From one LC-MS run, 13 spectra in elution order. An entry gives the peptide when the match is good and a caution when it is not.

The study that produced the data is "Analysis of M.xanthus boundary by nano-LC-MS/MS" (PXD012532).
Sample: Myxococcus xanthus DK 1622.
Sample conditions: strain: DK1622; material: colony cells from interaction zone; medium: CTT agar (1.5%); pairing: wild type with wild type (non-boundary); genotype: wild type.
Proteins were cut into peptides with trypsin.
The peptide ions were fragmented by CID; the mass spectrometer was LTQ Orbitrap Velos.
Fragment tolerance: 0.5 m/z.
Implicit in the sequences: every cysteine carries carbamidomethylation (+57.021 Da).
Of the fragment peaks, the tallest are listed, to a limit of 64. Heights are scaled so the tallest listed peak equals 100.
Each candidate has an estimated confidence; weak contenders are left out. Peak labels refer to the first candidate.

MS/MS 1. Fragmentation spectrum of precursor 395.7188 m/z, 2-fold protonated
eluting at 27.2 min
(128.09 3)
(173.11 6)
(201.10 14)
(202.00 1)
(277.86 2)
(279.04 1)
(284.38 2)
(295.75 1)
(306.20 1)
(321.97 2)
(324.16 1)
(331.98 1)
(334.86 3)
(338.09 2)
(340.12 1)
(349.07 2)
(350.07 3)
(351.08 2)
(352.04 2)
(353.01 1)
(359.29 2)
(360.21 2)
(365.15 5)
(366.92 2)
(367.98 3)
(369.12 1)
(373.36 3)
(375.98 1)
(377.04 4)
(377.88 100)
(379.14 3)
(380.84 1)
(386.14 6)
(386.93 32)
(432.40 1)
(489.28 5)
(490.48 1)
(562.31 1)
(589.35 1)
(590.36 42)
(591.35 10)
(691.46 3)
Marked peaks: [(489.28, "y5+"), (590.36, "y6+"), (691.46, "y7+"), (201.10, "b2+"), (284.38, "b3-H2O+"), (173.11, "a2+"), (386.93, "prec-H2O++"), (591.35, "y6+ M+1")]
Suggested sequence: VTTGPSTK
Estimated probability: 0.85
Also possible: none
Explained intensity: 40%
Bonds covered: 3 of 7

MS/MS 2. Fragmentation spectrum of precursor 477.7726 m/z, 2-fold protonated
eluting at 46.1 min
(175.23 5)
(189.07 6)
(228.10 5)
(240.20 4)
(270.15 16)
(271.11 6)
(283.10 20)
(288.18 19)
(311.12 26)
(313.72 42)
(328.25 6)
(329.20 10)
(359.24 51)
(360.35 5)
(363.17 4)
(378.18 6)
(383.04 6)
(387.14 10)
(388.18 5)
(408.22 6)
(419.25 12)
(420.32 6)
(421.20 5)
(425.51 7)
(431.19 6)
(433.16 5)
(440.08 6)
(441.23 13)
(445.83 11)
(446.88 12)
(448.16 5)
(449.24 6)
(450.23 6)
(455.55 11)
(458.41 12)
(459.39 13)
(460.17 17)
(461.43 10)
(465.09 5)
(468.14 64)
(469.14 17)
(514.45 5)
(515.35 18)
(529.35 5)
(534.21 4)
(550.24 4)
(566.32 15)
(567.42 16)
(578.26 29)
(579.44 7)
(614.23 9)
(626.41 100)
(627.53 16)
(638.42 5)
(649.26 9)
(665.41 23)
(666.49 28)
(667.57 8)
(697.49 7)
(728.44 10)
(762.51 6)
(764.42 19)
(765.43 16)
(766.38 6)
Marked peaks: [(175.23, "y1+"), (288.18, "y2+"), (359.24, "y3+"), (458.41, "y4+"), (529.35, "y5+"), (626.41, "y6+"), (313.72, "y6++"), (697.49, "y7+"), (329.20, "b4+"), (270.15, "y2-H2O+"), (441.23, "y4-NH3+"), (240.20, "b3-H2O+"), (311.12, "b4-H2O+"), (408.22, "b5-H2O+"), (578.26, "b7-H2O+"), (649.26, "b8-H2O+"), (762.51, "b9-H2O+"), (360.35, "y3+ M+1"), (579.44, "b7-H2O+ M+1"), (627.53, "y6+ M+1")]
Suggested sequence: EGAAPAVALR
Estimated probability: 0.99
Also possible: none
Explained intensity: 45%
Bonds covered: 7 of 9

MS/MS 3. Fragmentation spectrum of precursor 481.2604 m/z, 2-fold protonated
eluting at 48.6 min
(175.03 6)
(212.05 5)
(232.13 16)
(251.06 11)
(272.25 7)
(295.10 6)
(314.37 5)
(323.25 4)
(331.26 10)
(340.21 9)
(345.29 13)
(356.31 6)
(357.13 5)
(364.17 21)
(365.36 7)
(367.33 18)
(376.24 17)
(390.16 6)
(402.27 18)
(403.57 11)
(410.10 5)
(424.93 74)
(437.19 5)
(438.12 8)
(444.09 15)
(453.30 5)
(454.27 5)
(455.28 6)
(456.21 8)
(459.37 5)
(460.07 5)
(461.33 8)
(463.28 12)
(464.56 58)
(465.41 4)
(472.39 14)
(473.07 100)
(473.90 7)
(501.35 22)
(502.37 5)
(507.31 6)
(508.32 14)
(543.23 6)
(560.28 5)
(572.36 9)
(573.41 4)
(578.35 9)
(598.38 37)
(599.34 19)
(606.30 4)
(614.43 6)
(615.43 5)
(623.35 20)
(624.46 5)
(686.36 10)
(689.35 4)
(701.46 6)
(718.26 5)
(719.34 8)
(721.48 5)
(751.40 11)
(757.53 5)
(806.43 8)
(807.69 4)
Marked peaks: [(331.26, "y3+"), (402.27, "y4+"), (501.35, "y5+"), (572.36, "y6+"), (686.36, "y7+"), (757.53, "y8+"), (390.16, "b4+"), (461.33, "b5+"), (560.28, "b6+"), (543.23, "b6-NH3+"), (472.39, "prec-H2O++"), (502.37, "y5+ M+1")]
Suggested sequence: FGANAVAGVR
Estimated probability: 0.90
Also possible: none
Explained intensity: 15%
Bonds covered: 6 of 9

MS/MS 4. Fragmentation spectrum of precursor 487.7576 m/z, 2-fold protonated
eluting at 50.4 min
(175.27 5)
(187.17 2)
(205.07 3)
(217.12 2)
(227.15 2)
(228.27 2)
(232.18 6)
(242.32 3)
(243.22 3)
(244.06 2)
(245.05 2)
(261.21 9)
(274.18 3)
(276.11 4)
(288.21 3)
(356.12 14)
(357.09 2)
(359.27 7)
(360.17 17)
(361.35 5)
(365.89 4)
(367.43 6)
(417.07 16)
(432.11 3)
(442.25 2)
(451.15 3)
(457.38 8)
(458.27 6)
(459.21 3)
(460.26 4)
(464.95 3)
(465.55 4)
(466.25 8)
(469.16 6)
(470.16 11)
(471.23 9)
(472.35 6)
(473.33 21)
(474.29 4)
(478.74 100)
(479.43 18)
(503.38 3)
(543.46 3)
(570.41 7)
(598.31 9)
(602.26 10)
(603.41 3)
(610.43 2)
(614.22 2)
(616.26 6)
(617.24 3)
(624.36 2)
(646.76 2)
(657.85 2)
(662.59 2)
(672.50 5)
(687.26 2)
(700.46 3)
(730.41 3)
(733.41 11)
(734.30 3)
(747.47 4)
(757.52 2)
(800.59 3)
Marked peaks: [(175.27, "y1+"), (288.21, "y2+"), (359.27, "y3+"), (543.46, "y5+"), (672.50, "y6+"), (417.07, "y7++"), (432.11, "b4+"), (616.26, "b6+"), (687.26, "b7+"), (598.31, "b6-H2O+"), (478.74, "prec-H2O++"), (617.24, "b6+ M+1")]
Suggested sequence: AACEALAIR
Estimated probability: 0.95
Also possible: none
Explained intensity: 37%
Bonds covered: 6 of 8

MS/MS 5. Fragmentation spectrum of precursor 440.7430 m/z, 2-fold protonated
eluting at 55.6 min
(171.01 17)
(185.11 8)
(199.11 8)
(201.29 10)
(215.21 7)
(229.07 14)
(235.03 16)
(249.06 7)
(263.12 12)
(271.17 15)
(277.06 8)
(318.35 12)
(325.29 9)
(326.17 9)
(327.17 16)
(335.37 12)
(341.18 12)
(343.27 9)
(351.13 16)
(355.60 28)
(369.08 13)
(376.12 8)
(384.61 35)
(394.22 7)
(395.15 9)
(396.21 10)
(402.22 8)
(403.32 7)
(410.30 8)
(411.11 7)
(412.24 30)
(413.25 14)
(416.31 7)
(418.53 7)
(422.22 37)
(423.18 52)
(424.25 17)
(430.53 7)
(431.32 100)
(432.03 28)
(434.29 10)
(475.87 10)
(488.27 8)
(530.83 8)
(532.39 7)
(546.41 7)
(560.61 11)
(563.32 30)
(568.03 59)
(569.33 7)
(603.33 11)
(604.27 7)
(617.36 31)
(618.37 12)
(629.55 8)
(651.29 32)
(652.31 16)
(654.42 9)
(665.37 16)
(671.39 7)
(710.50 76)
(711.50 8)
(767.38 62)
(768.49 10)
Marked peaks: [(335.37, "y3+"), (434.29, "y4+"), (563.32, "y5+"), (710.50, "y6+"), (767.38, "y7+"), (384.61, "y7++"), (171.01, "b2+"), (318.35, "b3+"), (416.31, "y4-H2O+"), (431.32, "prec-H2O++"), (711.50, "y6+ M+1"), (768.49, "y7+ M+1")]
Suggested sequence: LGFEVTSK
Estimated probability: 0.75
Also possible: none

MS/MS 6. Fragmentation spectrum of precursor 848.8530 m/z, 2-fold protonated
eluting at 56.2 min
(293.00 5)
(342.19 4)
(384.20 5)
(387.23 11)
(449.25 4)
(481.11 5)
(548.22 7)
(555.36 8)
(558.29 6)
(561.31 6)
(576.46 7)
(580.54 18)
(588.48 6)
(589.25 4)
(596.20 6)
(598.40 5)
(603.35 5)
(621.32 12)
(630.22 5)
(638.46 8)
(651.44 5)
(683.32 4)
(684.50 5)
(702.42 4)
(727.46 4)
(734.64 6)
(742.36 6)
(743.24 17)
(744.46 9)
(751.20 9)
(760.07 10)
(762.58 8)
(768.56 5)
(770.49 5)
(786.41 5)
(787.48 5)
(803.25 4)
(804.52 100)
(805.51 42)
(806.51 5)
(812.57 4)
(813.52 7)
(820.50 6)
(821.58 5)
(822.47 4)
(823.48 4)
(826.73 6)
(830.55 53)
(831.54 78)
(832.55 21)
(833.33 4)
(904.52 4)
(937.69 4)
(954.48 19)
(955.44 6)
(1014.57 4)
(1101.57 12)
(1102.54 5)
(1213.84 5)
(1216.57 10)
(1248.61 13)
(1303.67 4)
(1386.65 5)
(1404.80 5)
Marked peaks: no assignments
Suggested sequence: unidentified

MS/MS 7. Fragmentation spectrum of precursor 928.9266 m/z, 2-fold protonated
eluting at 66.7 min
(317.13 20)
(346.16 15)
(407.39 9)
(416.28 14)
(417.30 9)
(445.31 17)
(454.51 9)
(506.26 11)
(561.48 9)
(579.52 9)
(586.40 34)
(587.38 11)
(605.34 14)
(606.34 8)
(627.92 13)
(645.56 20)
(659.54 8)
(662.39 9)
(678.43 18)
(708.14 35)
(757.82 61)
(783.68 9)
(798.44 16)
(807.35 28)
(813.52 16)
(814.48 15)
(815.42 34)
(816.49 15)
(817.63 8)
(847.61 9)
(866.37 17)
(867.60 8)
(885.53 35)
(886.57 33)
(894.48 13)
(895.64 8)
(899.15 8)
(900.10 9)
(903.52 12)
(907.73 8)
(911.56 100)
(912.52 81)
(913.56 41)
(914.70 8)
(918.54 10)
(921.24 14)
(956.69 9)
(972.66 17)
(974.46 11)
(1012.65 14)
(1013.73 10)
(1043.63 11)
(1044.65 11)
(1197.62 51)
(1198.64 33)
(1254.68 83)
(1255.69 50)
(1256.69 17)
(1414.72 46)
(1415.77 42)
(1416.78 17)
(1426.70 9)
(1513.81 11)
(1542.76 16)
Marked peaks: no assignments
Suggested sequence: no reliable match

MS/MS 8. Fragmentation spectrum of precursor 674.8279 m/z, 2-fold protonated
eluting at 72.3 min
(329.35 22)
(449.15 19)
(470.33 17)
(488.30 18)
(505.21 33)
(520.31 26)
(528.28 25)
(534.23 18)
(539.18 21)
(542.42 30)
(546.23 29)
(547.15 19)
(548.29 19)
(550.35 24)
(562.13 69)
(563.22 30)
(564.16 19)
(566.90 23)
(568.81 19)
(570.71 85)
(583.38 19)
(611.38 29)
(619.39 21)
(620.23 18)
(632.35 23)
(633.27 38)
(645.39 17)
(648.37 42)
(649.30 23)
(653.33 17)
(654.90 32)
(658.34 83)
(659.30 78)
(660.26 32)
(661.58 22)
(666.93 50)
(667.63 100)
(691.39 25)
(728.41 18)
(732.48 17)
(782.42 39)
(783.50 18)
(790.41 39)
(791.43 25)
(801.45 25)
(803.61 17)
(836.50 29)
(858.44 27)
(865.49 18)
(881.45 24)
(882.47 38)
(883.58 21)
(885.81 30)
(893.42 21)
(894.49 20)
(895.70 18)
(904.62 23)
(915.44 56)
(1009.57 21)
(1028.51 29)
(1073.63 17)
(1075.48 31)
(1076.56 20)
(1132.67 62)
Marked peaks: no assignments
Suggested sequence: not identified

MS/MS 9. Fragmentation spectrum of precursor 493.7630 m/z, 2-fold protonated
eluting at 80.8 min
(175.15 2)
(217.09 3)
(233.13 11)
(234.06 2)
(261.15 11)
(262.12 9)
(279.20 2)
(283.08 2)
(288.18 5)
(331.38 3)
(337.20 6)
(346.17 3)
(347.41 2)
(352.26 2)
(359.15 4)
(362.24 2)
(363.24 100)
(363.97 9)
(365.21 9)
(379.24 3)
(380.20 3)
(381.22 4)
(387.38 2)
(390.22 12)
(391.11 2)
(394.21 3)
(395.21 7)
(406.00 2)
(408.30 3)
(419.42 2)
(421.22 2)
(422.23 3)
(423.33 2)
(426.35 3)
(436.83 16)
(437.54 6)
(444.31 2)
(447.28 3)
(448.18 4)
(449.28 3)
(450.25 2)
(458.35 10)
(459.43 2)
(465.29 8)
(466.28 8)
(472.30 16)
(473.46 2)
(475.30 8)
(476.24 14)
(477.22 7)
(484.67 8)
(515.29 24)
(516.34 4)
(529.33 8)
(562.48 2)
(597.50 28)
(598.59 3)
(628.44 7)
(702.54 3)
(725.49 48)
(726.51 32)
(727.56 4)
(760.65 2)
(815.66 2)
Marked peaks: [(175.15, "y1+"), (458.35, "y3+"), (515.29, "y4+"), (628.44, "y5+"), (725.49, "y6+"), (363.24, "y6++"), (436.83, "y7++"), (465.29, "y8++"), (262.12, "b3+"), (359.15, "b4+"), (472.30, "b5+"), (529.33, "b6+"), (484.67, "prec-H2O++"), (459.43, "y3+ M+1"), (473.46, "b5+ M+1"), (516.34, "y4+ M+1")]
Suggested sequence: GGFPLGPWR
Estimated probability: 0.95
Also possible: none
Explained intensity: 51%
Bonds covered: 7 of 8

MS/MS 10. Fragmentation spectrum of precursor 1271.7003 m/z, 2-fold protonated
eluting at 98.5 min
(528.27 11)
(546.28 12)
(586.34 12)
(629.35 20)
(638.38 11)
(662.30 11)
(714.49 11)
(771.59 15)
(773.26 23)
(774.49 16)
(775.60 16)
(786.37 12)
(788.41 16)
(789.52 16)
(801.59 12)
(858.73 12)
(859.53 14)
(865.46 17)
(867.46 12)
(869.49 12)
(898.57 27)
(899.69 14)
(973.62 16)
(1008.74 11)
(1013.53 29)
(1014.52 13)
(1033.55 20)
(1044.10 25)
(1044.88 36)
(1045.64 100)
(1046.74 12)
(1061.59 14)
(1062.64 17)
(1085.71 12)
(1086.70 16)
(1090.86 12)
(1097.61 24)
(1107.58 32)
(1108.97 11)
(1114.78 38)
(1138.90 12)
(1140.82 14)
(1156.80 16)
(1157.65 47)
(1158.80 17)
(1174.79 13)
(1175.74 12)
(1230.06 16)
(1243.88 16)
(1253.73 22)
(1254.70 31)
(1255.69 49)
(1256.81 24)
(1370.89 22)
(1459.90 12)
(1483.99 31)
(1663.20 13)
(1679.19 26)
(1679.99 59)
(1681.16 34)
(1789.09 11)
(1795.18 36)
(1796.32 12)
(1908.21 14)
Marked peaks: no assignments
Suggested sequence: unassigned

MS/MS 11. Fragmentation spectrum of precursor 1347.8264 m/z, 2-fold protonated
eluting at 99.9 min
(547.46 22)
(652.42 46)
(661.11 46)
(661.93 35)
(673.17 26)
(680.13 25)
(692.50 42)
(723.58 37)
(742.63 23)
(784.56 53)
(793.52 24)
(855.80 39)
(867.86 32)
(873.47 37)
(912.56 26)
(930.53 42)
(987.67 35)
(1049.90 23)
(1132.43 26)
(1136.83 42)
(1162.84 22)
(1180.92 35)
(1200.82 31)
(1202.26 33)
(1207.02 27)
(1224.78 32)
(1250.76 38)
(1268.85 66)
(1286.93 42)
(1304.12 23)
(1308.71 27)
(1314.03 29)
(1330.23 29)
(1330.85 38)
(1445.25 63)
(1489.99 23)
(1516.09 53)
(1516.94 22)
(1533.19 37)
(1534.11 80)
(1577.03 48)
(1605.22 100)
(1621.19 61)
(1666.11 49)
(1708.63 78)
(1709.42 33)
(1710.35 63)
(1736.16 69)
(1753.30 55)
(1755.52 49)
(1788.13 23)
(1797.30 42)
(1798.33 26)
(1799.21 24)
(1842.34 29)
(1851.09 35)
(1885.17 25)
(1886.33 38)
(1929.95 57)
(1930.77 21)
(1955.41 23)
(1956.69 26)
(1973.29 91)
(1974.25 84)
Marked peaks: no assignments
Suggested sequence: no peptide assigned

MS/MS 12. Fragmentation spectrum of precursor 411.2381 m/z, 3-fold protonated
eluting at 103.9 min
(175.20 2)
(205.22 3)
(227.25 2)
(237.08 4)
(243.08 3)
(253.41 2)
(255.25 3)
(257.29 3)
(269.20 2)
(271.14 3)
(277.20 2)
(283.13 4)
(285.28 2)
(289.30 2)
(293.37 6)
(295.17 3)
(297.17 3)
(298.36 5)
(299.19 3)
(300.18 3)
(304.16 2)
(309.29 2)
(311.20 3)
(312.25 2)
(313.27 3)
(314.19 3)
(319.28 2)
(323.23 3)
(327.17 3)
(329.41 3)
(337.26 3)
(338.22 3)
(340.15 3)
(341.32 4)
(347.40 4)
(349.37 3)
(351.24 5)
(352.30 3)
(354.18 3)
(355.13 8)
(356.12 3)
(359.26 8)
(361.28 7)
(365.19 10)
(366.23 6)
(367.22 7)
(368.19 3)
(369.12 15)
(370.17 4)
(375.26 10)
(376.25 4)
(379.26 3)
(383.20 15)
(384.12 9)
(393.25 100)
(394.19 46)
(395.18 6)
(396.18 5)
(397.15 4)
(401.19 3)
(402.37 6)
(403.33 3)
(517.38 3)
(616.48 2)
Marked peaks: no assignments
Suggested sequence: none found

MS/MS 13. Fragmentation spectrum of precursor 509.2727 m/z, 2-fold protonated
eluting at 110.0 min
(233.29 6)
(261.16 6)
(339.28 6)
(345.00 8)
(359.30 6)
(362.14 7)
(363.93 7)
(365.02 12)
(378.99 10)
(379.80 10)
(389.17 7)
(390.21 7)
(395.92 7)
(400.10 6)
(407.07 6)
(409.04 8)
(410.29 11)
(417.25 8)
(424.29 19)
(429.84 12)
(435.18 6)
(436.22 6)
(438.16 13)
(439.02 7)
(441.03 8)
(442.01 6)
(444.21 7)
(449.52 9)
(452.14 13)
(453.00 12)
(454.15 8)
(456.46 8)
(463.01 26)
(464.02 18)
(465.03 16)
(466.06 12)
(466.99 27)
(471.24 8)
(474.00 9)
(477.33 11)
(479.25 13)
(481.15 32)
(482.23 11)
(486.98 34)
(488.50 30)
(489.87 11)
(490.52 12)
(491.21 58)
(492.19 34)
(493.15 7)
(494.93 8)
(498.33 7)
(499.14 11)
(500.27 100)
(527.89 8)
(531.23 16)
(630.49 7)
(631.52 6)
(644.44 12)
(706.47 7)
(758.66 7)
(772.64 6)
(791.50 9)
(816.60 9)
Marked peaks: no assignments
Suggested sequence: no confident match